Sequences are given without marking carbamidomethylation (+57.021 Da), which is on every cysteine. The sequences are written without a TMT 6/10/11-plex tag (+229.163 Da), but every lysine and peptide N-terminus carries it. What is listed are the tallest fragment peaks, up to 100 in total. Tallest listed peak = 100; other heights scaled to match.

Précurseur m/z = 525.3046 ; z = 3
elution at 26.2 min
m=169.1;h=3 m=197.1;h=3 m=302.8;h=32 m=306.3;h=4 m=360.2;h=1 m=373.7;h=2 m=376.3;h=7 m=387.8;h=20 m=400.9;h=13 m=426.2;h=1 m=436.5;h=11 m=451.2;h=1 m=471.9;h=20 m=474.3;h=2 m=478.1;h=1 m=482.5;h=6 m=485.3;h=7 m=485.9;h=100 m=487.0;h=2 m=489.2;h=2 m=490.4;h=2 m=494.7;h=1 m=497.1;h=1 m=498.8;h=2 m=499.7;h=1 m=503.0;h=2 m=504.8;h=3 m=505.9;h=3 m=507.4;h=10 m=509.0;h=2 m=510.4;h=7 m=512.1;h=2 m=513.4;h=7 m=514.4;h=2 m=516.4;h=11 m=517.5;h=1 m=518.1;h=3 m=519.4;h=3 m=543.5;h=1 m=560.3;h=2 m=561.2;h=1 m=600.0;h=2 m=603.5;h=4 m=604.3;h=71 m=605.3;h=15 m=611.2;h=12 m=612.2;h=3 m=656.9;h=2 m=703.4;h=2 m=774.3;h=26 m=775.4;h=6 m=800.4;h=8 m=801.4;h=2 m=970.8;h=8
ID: IMHYPVPMK
Certainty: high, 99%
Modifications: only the fixed ones
Theoretical neutral mass: 1572.8926 Da
Mass error: -0.4 ppm
Matched intensity: 75%
Bond coverage: 6 of 8
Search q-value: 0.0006
Protein match: Aldo-keto reductase family 1 member C13 (Akr1c13, Q8VC28)
Residues: 115-123
Neutral mass: 1572.892 Da
Residues whose order the peaks leave open: I1-H3
Fragment assignments:
485.9 b6²⁺
604.3 y3
302.8 y3²⁺
774.3 b4
387.8 b4²⁺
605.3 y3+i
400.9 y5²⁺
611.2 b3
436.5 b5²⁺
507.4 y2
800.4 y5
376.3 y1
775.4 b4+i
482.5 y6²⁺
306.3 b3²⁺
519.4 prec-H2O³⁺
612.2 b3+i
703.4 y4
801.4 y5+i

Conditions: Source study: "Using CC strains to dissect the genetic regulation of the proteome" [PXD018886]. Species sampled: Mus musculus. Experimental condition: material: liver; strain: Collaborative Cross inbred strains (mixed); mixed: 10 Collaborative Cross mice of both sexes plus pooled reference channel. Enzyme: trypsin. The spectra come from Orbitrap Fusion Lumos, and fragmentation was by CID. Fragment m/z values are accurate only to about 0.5.